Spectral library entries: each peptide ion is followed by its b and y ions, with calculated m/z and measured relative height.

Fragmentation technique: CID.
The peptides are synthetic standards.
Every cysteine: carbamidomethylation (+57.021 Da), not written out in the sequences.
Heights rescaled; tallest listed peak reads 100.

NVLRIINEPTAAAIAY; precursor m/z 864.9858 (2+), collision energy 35
253.118 1 y2
327.203 2 b3
366.202 2 y3
437.239 3 y4
483.304 4 b4
508.277 2 y5
525.309 3 b9(2+)
575.833 2 b10(2+)
579.314 1 y6
596.388 10 b5
611.351 6 b11(2+)
646.870 25 b12(2+)
680.361 2 y7
682.388 71 b13(2+)
701.888 1 y13(2+)
709.472 23 b6
738.930 87 b14(2+)
758.430 3 y14(2+)
774.449 100 b15(2+)
777.414 23 y8
823.515 11 b7
906.457 5 y9
952.557 36 b8
1020.500 7 y10
1049.610 1 b9
1133.584 3 y11
1150.658 5 b10
1221.695 9 b11
1246.668 2 y12
1292.732 12 b12
1363.769 15 b13
1402.769 1 y13
1476.853 1 b14
1515.853 1 y14
1547.890 1 b15

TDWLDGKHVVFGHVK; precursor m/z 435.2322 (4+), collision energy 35
128.418 1 y3(3+)
147.113 1 y1
147.425 1 y4(3+)
192.124 1 y3(2+)
196.448 1 y5(3+)
217.082 9 b2
229.471 1 y6(3+)
246.181 2 y2
262.494 1 y7(3+)
294.169 2 y5(2+)
308.180 2 y8(3+)
318.487 1 b8(3+)
343.703 3 y6(2+)
351.510 1 b9(3+)
369.886 39 y10(3+)
383.240 1 y3
384.533 9 b10(3+)
393.237 3 y7(2+)
403.161 3 b3
408.228 4 y11(3+)
408.698 4 b7(2+)
440.262 2 y4
445.923 5 y12(3+)
452.563 1 b12(3+)
461.767 3 y8(2+)
477.227 3 b8(2+)
498.249 2 b13(3+)
507.949 100 y13(3+)
516.245 2 b4
525.814 1 y9(2+)
526.762 6 b9(2+)
531.272 3 b14(3+)
546.291 31 y14(3+)
554.325 3 y10(2+)
576.296 2 b10(2+)
587.330 18 y5
611.838 7 y11(2+)
631.272 5 b5
668.380 5 y12(2+)
678.341 1 b12(2+)
686.398 3 y6
688.294 1 b6
746.870 1 b13(2+)
785.467 1 y7
922.526 1 y8
953.448 1 b8

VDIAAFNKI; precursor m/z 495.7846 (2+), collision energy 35
215.103 29 b2
260.197 6 y2
261.158 1 y4(2+)
328.187 43 b3
332.195 1 y6(2+)
374.240 21 y3
388.737 25 y7(2+)
399.224 42 b4
430.237 43 b8(2+)
446.250 1 y8(2+)
470.261 71 b5
521.308 71 y4
592.345 89 y5
617.329 26 b6
663.382 100 y6
731.372 14 b7
776.466 64 y7
859.467 83 b8
891.493 7 y8

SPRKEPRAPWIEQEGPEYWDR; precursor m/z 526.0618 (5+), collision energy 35
157.101 1 b4(3+)
171.100 1 b3(2+)
175.119 6 y1
185.092 1 b2
200.115 1 b5(3+)
235.148 1 b4(2+)
238.616 6 y3(2+)
284.500 5 b7(3+)
290.146 15 y2
299.669 4 b5(2+)
308.179 1 b8(3+)
320.148 28 y4(2+)
340.530 1 b9(3+)
341.193 1 b3
348.195 1 b6(2+)
402.556 7 b10(3+)
426.246 8 b7(2+)
440.251 25 b11(3+)
461.764 44 b8(2+)
469.288 6 b4
476.225 76 y3
526.228 2 y8(2+)
590.257 9 y9(2+)
598.331 4 b5
603.331 25 b10(2+)
620.323 10 b16(3+)
639.289 100 y4
644.639 5 y15(3+)
654.778 9 y10(2+)
659.873 38 b11(2+)
676.990 2 y16(3+)
695.383 2 b6
711.320 10 y11(2+)
717.692 38 b18(3+)
720.004 2 y17(3+)
724.394 12 b12(2+)
762.703 1 y18(3+)
768.331 16 y5
779.719 1 b19(3+)
788.423 6 b13(2+)
804.360 1 y12(2+)
818.061 1 b20(3+)
847.087 2 y20(3+)
851.485 1 b7
852.886 2 y13(2+)
852.944 2 b14(2+)
865.384 16 y6
881.455 4 b15(2+)
888.405 1 y14(2+)
922.405 4 y7
922.522 4 b8
929.982 1 b16(2+)
966.455 1 y15(2+)
994.503 1 b17(2+)
1019.574 1 b9
1051.448 1 y8
1079.503 1 y17(2+)
1169.074 1 b19(2+)
1179.506 1 y9

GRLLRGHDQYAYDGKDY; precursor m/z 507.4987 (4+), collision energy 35
164.111 1 b3(2+)
182.081 1 y1
214.130 1 b2
218.478 1 b6(3+)
220.653 1 b4(2+)
241.616 1 y4(2+)
264.165 1 b7(3+)
297.108 1 y2
299.129 3 y5(2+)
302.507 2 b8(3+)
327.214 1 b3
345.193 21 b9(3+)
380.661 19 y6(2+)
395.743 3 b7(2+)
399.548 71 b10(3+)
416.180 5 y7(2+)
423.227 100 b11(3+)
425.203 2 y3
440.298 1 b4
453.257 16 b8(2+)
458.858 1 y11(3+)
477.581 11 b12(3+)
477.865 11 y12(3+)
482.225 17 y4
497.711 3 y8(2+)
515.923 14 b13(3+)
517.286 30 b9(2+)
529.899 1 y13(3+)
561.741 1 y9(2+)
567.594 1 y14(3+)
596.399 1 b5
597.251 39 y5
598.818 51 b10(2+)
605.288 1 y15(3+)
615.971 9 b16(3+)
619.254 1 y10(2+)
634.336 60 b11(2+)
653.421 1 b6
657.322 1 y16(3+)
687.784 1 y11(2+)
715.868 9 b12(2+)
716.294 9 y12(2+)
760.315 59 y6
773.381 1 b13(2+)
790.479 1 b7
794.345 1 y13(2+)
801.892 1 b14(2+)
831.352 9 y7
905.506 1 b8
923.453 1 b16(2+)
994.415 2 y8
1122.474 1 y9

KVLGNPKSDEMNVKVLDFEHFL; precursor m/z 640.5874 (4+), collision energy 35
228.171 2 b2
246.494 1 b7(3+)
273.140 1 y4(2+)
279.170 8 y2
305.190 1 b6(2+)
341.255 4 b3
346.674 1 y5(2+)
356.861 1 b10(3+)
369.237 2 b7(2+)
383.210 1 y9(3+)
398.276 2 b4
400.541 1 b11(3+)
404.187 1 y6(2+)
412.753 1 b8(2+)
416.229 7 y3
416.233 7 y10(3+)
438.555 1 b12(3+)
454.247 1 y11(3+)
460.729 1 y7(2+)
470.267 4 b9(2+)
510.263 6 y8(2+)
512.319 4 b5
514.277 2 b14(3+)
534.788 6 b10(2+)
545.272 4 y4
547.299 14 b15(3+)
574.311 9 y9(2+)
579.284 7 y14(3+)
584.994 10 b16(3+)
608.294 81 y15(3+)
609.372 9 b6
623.336 40 b17(3+)
623.845 40 y10(2+)
657.330 6 b12(2+)
672.359 5 b18(3+)
680.867 2 y11(2+)
683.343 6 y17(3+)
692.340 19 y5
706.864 21 b13(2+)
715.373 14 b19(3+)
721.358 3 y18(3+)
737.467 4 b7
740.365 13 y19(3+)
746.387 14 y12(2+)
761.060 50 b20(3+)
770.911 13 b14(2+)
778.060 91 y20(3+)
807.367 14 y6
810.083 13 b21(3+)
810.908 100 y13(2+)
811.082 100 y21(3+)
820.445 6 b15(2+)
824.499 1 b8
868.422 10 y14(2+)
876.987 3 b16(2+)
911.938 21 y15(2+)
920.451 15 y7
934.501 3 b17(2+)
939.526 1 b9
975.985 1 y16(2+)
1008.035 2 b18(2+)
1019.520 13 y8
1024.511 3 y17(2+)
1068.568 1 b10
1072.556 7 b19(2+)
1081.533 1 y18(2+)
1147.615 2 y9
1166.586 1 y20(2+)
1199.609 1 b11
1214.620 1 b21(2+)
1246.683 1 y10
1360.726 1 y11
1412.720 1 b13

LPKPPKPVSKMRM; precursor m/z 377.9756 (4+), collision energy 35
150.058 1 y1
153.583 1 y2(2+)
170.123 1 b3(2+)
189.103 1 y4(3+)
211.144 1 b2
218.114 1 y5(3+)
219.104 1 y3(2+)
221.151 1 b6(3+)
251.137 1 y6(3+)
253.502 1 b7(3+)
267.176 1 b5(2+)
283.488 2 y7(3+)
286.525 1 b8(3+)
306.159 1 y2
315.536 1 b9(3+)
326.667 1 y5(2+)
331.223 1 b6(2+)
339.239 1 b3
358.537 1 y9(3+)
379.750 1 b7(2+)
390.888 5 y10(3+)
401.914 1 b11(3+)
424.728 6 y7(2+)
429.284 1 b8(2+)
436.292 1 b4
437.200 2 y3
453.948 1 b12(3+)
465.937 100 y12(3+)
472.800 1 b9(2+)
488.775 1 y8(2+)
533.345 1 b5
537.302 2 y9(2+)
565.295 1 y4
585.828 37 y10(2+)
602.368 1 b11(2+)
649.875 1 y11(2+)
652.327 1 y5
661.440 1 b6
698.402 1 y12(2+)
751.395 1 y6
848.448 1 y7
857.561 1 b8
976.543 1 y8

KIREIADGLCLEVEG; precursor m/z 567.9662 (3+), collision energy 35
205.082 3 y2
242.186 1 b2
264.169 1 b4(2+)
304.150 2 y3
356.229 1 b6(2+)
398.287 1 b3
413.743 1 b7(2+)
433.193 1 y4
442.253 1 b8(2+)
498.795 3 b9(2+)
527.330 1 b4
546.277 2 y5
578.811 2 b10(2+)
635.353 6 b11(2+)
640.414 1 b5
699.874 46 b12(2+)
706.308 1 y6
711.451 1 b6
730.856 1 y13(2+)
749.408 100 b13(2+)
787.398 1 y14(2+)
813.930 13 b14(2+)
819.392 1 y7
826.478 1 b7
876.413 1 y8
883.500 1 b8
991.440 1 y9
996.584 1 b9
1062.477 1 y10
1156.614 1 b10
1304.604 1 y12
1398.741 1 b12

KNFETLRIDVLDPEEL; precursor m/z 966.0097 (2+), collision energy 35
390.187 3 y3
390.214 3 b3
487.240 52 y4
519.256 5 b4
559.304 2 b9(2+)
602.267 8 y5
620.304 4 b5
656.361 6 y11(2+)
665.380 9 b11(2+)
715.351 12 y6
722.893 32 b12(2+)
733.388 5 b6
771.406 10 y13(2+)
771.420 10 b13(2+)
814.419 9 y7
844.941 10 y14(2+)
889.489 7 b7
900.462 91 b15(2+)
901.962 34 y15(2+)
929.446 20 y8
1002.573 7 b8
1042.530 2 y9
1117.600 17 b9
1198.631 3 y10
1216.668 18 b10
1311.715 3 y11
1329.753 25 b11
1412.763 6 y12
1444.779 100 b12
1541.806 2 y13
1541.832 2 b13
1670.875 2 b14
1688.874 4 y14
1799.917 1 b15
1802.917 3 y15

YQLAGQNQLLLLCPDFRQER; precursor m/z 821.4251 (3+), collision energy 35
292.129 12 b2
304.162 1 y2
368.198 2 y5(2+)
405.213 6 b3
432.220 1 y3
474.238 2 y7(2+)
476.250 4 b4
533.272 1 b5
554.254 6 y8(2+)
588.321 1 y4
661.330 1 b6
667.338 5 y10(2+)
735.390 2 y5
775.373 1 b7
780.422 3 y12(2+)
844.451 3 y13(2+)
850.417 1 y6
901.473 11 y14(2+)
903.432 1 b8
947.469 1 y7
965.502 10 y15(2+)
994.013 59 y16(2+)
1029.531 66 y17(2+)
1080.057 1 b18(2+)
1086.073 100 y18(2+)
1107.500 1 y8
1129.600 1 b10
1150.102 1 y19(2+)
1333.668 1 y10
1355.768 1 b12
1446.752 1 y11
1515.799 1 b13
1727.879 1 b15

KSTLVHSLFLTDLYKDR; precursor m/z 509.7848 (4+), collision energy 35
159.095 1 b3(2+)
175.119 9 y1
194.440 1 y4(3+)
209.624 1 y3(2+)
216.134 1 b2
232.134 1 y5(3+)
251.813 1 b7(3+)
265.171 1 b5(2+)
289.508 1 b8(3+)
290.146 6 y2
291.156 8 y4(2+)
304.159 1 y7(3+)
317.182 1 b3
333.700 18 b6(2+)
338.531 1 b9(3+)
341.854 1 y8(3+)
347.698 49 y5(2+)
376.225 1 b10(3+)
377.216 13 b7(2+)
405.211 6 y6(2+)
409.908 1 b11(3+)
418.241 20 y3
428.571 2 y10(3+)
430.266 2 b4
433.758 6 b8(2+)
448.250 2 b12(3+)
455.735 12 y7(2+)
457.582 3 y11(3+)
485.945 2 b13(3+)
503.268 17 y12(3+)
512.277 3 y8(2+)
529.334 11 b5
536.291 8 y13(3+)
540.299 1 b14(3+)
563.835 8 b10(2+)
573.986 16 y14(3+)
581.304 22 y4
582.998 3 b15(3+)
585.811 70 y9(2+)
607.668 37 y15(3+)
614.358 4 b11(2+)
621.340 18 b16(3+)
636.679 70 y16(3+)
642.353 42 y10(2+)
666.393 5 b6
671.872 31 b12(2+)
685.869 100 y11(2+)
694.388 6 y5
728.414 6 b13(2+)
753.425 2 b7
754.399 28 y12(2+)
803.933 7 y13(2+)
809.415 6 y6
860.475 6 y14(2+)
866.509 1 b8
910.463 6 y7
954.515 1 y16(2+)
1013.578 1 b9
1023.547 2 y8
1170.615 1 y9
1227.710 1 b11
1283.699 1 y10
1370.731 1 y11
1455.821 1 b13